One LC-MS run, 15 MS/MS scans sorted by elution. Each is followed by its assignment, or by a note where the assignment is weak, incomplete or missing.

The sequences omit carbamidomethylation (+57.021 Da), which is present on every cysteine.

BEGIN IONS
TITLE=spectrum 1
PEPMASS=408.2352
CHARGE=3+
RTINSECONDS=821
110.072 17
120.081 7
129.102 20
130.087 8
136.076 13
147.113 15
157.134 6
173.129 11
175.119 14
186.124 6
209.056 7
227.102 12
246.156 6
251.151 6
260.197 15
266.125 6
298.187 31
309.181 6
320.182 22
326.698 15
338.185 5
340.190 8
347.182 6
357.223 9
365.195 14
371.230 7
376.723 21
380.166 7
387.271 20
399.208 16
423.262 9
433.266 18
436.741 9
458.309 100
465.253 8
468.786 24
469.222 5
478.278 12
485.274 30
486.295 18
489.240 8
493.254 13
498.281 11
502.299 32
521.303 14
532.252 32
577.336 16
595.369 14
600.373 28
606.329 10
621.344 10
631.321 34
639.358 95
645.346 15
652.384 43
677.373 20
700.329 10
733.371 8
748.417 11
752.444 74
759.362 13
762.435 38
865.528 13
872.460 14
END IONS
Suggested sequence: NTAALLHNQLK (0.99)
Assigned peaks: immonium H 110.072 | y1-H2O 129.102 | y1-NH3 130.087 | y1 147.113 | y2 260.197 | y5++ 320.182 | LHN internal 365.195 | y3-NH3 371.230 | y6++ 376.723 | HNQ internal 380.166 | y7++ 433.266 | y8++ 468.786 | LLHN internal 478.278 | y4-NH3 485.274 | LHNQ internal 493.254 | y4 502.299 | y5 639.358 | y6 752.444 | y7 865.528

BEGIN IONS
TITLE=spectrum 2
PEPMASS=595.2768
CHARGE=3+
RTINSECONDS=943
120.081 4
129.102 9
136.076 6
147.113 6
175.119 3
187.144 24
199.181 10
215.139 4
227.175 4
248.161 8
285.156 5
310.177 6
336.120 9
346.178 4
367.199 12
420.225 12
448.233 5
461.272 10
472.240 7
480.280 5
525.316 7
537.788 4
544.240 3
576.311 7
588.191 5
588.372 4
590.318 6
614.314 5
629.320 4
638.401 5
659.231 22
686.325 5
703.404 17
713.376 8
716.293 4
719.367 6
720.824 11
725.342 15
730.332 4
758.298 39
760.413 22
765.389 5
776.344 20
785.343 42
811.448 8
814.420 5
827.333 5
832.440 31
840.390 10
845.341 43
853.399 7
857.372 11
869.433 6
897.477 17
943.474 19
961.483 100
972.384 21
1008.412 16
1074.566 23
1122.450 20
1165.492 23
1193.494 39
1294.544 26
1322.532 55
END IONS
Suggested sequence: TIEEREWDYNAETK (0.99)
Assigned peaks: y1-H2O 129.102 | immonium Y 136.076 | y1 147.113 | a2 187.144 | b2 215.139 | y2 248.161 | b5 629.320 | y11++ 720.824 | y6 725.342 | y12-H2O++ 776.344 | y12++ 785.343

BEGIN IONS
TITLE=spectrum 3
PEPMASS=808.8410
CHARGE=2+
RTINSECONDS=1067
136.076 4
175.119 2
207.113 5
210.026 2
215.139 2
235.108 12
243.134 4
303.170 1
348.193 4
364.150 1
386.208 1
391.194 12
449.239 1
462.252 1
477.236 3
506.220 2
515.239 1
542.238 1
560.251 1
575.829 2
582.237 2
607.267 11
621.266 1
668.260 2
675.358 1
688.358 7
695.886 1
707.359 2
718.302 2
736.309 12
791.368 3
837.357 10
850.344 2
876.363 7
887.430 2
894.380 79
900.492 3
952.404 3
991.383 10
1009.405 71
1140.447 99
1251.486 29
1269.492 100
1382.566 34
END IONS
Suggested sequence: YAIEMDGTETDSER (0.99)
Assigned peaks: immonium Y 136.076 | y1 175.119 | a2 207.113 | IE-CO internal 215.139 | b2 235.108 | IE internal 243.134 | b3 348.193 | y3 391.194 | a4 449.239 | b4 477.236 | y4 506.220 | y5 607.267 | y6-H2O 718.302 | y6 736.309 | y7 837.357 | y8-H2O 876.363 | y8 894.380 | y9 1009.405 | y10 1140.447 | y11-H2O 1251.486 | y11 1269.492 | y12 1382.566

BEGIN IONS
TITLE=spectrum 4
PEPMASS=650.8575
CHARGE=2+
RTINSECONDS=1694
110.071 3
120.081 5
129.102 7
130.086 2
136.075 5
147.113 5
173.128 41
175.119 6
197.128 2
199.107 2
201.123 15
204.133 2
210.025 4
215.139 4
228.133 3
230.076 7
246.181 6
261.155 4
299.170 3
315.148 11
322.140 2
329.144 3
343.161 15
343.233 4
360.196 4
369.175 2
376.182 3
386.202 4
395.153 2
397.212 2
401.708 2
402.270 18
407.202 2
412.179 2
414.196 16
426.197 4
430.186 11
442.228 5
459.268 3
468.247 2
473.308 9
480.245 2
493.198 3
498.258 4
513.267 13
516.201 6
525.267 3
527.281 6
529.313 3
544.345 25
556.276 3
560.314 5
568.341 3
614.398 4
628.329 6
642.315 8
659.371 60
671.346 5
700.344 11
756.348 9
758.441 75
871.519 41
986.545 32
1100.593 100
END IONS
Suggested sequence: TVNDLVDAAGVVK (0.99)
Assigned peaks: y1-H2O 129.102 | y1-NH3 130.086 | y1 147.113 | a2 173.128 | b2 201.123 | AGV internal 228.133 | ND internal 230.076 | y2 246.181 | AAGV internal 299.170 | VND internal 329.144 | NDL internal 343.161 | y4 402.270 | b4-H2O 412.179 | VNDL internal 442.228 | y5 473.308 | b5-H2O 525.267 | y6 544.345 | y7 659.371 | y8 758.441 | y9 871.519 | y10 986.545 | y11 1100.593

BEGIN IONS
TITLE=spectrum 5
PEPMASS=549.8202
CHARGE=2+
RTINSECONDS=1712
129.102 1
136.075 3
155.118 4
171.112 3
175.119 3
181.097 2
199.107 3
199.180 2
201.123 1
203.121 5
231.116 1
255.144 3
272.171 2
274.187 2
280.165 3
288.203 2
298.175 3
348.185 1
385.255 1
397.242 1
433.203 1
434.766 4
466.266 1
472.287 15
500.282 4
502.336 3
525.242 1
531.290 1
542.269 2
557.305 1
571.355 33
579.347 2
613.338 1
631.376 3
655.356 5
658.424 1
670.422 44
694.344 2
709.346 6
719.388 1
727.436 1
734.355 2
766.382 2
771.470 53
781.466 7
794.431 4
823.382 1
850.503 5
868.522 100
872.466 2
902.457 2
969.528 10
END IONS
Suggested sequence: VMPTVVSIPR (0.99)
Assigned peaks: PT-CO internal 171.112 | y1 175.119 | PT-H2O internal 181.097 | PT internal 199.107 | TV internal 201.123 | a2 203.121 | b2 231.116 | y2-NH3 255.144 | y2 272.171 | PTV-H2O internal 280.165 | PTV internal 298.175 | y3 385.255 | PTVV internal 397.242 | y8++ 434.766 | y4 472.287 | y9++ 500.282 | y5 571.355 | y6 670.422 | y7 771.470 | y8 868.522

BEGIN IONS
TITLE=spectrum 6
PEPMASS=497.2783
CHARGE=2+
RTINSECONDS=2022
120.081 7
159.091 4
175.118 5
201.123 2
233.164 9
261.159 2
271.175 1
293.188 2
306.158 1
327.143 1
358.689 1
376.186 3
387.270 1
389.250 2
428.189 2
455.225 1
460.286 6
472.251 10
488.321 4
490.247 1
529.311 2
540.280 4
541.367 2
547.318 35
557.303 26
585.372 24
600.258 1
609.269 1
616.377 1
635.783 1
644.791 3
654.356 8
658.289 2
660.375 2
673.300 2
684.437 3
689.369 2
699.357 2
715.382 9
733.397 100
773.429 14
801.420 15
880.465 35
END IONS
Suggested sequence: IFWSATIR (0.99)
Assigned peaks: immonium F 120.081 | immonium W 159.091 | y1 175.118 | a2 233.164 | b2 261.159 | y2-NH3 271.175 | y6-NH3++ 358.689 | y3 389.250 | y4 460.286 | y5-H2O 529.311 | y5 547.318 | y6-H2O 715.382 | y6 733.397 | b7-H2O 801.420 | y7 880.465

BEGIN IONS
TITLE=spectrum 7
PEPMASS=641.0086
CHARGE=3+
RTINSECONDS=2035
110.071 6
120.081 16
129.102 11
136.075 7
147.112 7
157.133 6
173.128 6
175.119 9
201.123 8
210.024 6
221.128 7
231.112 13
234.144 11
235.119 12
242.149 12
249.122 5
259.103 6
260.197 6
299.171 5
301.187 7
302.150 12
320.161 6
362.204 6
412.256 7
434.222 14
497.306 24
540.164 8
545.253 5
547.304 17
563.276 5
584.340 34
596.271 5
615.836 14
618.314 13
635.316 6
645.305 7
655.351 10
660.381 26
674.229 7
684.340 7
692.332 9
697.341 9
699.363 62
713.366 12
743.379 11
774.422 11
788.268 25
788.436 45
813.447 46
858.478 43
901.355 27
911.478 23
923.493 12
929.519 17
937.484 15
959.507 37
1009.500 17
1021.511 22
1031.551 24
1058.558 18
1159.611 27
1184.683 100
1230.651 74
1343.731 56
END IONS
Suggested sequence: SGNVQNHPSVLQIIAESK (0.90)
Assigned peaks: immonium H 110.071 | y1-H2O 129.102 | y1 147.112 | y2 234.144 | b3 259.103 | y4 434.222 | y5 547.304 | y11 1184.683

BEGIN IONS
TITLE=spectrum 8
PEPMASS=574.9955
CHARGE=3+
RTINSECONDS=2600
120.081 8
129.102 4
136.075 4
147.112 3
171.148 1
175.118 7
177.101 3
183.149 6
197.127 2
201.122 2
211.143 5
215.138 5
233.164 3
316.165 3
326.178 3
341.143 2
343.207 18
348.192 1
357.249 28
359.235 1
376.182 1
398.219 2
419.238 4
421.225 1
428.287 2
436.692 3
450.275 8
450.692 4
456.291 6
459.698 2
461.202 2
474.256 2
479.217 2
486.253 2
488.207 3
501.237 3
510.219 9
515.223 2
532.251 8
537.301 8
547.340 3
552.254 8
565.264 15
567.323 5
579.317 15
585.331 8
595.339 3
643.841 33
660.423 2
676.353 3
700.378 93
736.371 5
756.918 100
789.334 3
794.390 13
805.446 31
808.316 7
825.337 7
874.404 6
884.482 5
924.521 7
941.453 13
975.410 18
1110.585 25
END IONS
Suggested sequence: LPLLEEEVRGVEALR (0.99)
Assigned peaks: y1 175.118 | a2 183.149 | b2 211.143 | y3 359.235 | y8++ 450.275 | y14+++ 537.301 | y10++ 579.317 | y11++ 643.841 | y12++ 700.378 | y13++ 756.918 | y14++ 805.446

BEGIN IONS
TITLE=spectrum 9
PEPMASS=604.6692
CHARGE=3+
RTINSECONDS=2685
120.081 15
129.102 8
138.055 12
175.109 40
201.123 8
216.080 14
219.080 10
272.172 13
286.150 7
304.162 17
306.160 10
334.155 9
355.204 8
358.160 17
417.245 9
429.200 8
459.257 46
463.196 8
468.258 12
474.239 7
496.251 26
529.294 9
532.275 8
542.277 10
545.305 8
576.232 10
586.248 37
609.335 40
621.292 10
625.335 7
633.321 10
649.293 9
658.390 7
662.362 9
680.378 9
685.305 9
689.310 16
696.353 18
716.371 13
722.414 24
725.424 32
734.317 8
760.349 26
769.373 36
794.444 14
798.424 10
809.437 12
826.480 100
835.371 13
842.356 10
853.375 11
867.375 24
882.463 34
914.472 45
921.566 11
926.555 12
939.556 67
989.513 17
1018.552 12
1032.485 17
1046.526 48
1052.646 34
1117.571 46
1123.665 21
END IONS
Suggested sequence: AM[Oxidation]LEDIAILTGSHLIAK (0.90)
Assigned peaks: y1-H2O 129.102 | y2-NH3 201.123 | b2 219.080 | a3 304.162 | LED internal 358.160 | b5 576.232 | b6 689.310 | b7-CH4SO 696.353 | y7 725.424 | b7 760.349 | y8-NH3 809.437 | y8 826.480 | y9-H2O 921.566 | y9 939.556 | y10 1052.646 | y11 1123.665

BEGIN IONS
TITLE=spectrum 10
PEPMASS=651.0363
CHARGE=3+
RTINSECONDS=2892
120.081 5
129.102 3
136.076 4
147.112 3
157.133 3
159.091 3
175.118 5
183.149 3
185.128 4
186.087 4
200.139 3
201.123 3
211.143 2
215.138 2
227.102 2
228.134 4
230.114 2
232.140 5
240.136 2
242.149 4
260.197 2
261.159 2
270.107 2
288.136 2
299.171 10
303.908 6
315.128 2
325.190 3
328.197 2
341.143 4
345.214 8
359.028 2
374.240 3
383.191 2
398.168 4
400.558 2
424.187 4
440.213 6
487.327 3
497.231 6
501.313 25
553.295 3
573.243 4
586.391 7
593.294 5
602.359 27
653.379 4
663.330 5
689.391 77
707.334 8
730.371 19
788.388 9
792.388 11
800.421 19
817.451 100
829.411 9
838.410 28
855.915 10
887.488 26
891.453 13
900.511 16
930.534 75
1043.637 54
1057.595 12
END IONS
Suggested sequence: ALNLGPDQVLLQSTGVIGR (0.99)
Assigned peaks: a2 157.133 | y1 175.118 | b2 185.128 | LN-CO internal 200.139 | LN internal 228.134 | y2 232.140 | LQ internal 242.149 | GPD internal 270.107 | b3 299.171 | y3-NH3 328.197 | PDQ internal 341.143 | LGPD internal 383.191 | GPDQ internal 398.168 | PDQV internal 440.213 | y5 501.313 | PDQVL internal 553.295 | y6 602.359 | y7 689.391 | b8-NH3 792.388 | y8-NH3 800.421 | y8 817.451 | b9-NH3 891.453 | y9 930.534

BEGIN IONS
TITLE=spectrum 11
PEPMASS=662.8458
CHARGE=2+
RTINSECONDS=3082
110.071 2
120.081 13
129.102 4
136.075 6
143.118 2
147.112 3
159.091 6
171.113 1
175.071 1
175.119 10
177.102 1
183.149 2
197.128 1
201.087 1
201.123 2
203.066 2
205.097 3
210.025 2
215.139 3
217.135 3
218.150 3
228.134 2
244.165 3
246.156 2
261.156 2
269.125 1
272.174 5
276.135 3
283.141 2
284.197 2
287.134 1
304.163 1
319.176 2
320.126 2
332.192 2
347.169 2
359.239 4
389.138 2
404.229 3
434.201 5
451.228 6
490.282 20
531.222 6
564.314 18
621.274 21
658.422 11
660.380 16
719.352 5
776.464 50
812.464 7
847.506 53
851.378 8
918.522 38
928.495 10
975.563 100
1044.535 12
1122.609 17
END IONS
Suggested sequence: SDFGAALVIFER (0.99)
Assigned peaks: immonium F 120.081 | a2 175.071 | y1 175.119 | FG-CO internal 177.102 | b2 203.066 | FG internal 205.097 | FGA internal 276.135 | ALV internal 284.197 | y2-NH3 287.134 | y2 304.163 | DFG internal 320.126 | FGAA internal 347.169 | y3-NH3 434.201 | y3 451.228 | b6-H2O 531.222 | y4 564.314 | y6 776.464 | y7 847.506 | y9 975.563

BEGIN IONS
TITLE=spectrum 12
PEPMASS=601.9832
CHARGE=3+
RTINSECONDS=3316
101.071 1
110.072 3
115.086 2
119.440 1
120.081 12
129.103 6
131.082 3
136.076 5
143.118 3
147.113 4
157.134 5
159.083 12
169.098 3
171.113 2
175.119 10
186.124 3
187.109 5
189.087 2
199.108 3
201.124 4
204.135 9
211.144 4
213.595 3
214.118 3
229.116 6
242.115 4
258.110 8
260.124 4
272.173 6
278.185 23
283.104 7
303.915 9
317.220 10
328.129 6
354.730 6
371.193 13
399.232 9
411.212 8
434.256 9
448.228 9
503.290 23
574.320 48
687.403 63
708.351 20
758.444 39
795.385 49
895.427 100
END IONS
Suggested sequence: SATASTVDEALAIAADIGK (0.90)
Assigned peaks: y1-H2O 129.103 | a2 131.082 | y1 147.113 | y2-H2O 186.124 | y2-NH3 187.109 | y2 204.135 | b3-H2O 242.115 | AAD internal 258.110 | b3 260.124 | y3 317.220 | IAAD internal 371.193 | y5 503.290 | y6 574.320 | y7 687.403 | y8 758.444

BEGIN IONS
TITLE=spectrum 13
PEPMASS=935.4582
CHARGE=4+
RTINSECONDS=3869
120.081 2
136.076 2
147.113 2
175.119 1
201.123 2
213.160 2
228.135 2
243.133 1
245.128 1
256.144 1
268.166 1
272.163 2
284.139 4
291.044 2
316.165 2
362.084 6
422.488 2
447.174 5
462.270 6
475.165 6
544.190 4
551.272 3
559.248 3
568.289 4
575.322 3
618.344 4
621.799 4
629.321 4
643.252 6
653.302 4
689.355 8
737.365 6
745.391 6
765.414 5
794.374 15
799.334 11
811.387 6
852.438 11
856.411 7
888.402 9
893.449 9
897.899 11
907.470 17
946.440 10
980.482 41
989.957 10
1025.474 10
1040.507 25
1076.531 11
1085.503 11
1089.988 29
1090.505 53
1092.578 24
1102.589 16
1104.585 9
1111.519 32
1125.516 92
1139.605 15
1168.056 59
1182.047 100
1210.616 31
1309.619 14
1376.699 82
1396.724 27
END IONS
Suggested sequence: REEYGYPTPSLDRDDALAEALPWLQSFGIWSR (0.90)
Assigned peaks: immonium F 120.081 | immonium Y 136.076 | y1 175.119 | SL internal 201.123 | y2-NH3 245.128 | PW-CO internal 256.144 | PW internal 284.139 | y5 618.344 | y12++ 745.391 | y6 765.414 | y7 852.438 | b15++ 897.899 | y8 980.482 | b17++ 989.957 | b18++ 1025.474 | y9-NH3 1076.531 | b19++ 1089.988 | b20++ 1125.516 | b21++ 1182.047 | y11 1376.699

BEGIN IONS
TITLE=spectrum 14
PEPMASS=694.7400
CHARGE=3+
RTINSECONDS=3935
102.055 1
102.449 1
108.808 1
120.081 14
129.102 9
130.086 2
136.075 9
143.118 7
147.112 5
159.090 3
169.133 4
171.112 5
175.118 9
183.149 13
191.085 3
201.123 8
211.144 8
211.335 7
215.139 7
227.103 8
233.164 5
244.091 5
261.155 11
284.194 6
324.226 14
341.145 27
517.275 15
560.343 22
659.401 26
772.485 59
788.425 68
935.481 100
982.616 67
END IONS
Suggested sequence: GLLDLEGTSLTPILVSLVNK (0.90)
Assigned peaks: immonium E 102.055 | y1-H2O 129.102 | y1-NH3 130.086 | a2 143.118 | y1 147.112 | b2 171.112 | y2 261.155 | b3 284.194 | PIL internal 324.226 | y5 560.343 | y6 659.401 | y7 772.485 | y9 982.616

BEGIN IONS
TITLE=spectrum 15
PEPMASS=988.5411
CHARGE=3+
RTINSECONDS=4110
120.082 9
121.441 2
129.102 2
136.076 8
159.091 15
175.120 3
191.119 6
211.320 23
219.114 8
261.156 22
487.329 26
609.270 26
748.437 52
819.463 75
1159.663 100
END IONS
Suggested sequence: FASTAVTLGYILFWYALNIAFNLLNK (0.60)
Assigned peaks: immonium F 120.082 | y1-H2O 129.102 | immonium Y 136.076 | immonium W 159.091 | a2 191.119 | b2 219.114 | y2 261.156 | y4 487.329 | y6 748.437 | y7 819.463 | y10 1159.663

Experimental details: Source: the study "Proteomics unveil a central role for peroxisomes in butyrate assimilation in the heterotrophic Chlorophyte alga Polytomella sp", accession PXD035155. Source species: Polytomella sp. SAG 198.80. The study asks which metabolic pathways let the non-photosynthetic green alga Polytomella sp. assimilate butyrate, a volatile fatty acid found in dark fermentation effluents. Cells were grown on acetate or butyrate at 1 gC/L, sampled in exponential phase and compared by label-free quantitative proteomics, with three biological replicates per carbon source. Digestion protease: trypsin. These spectra were measured on Q Exactive HF.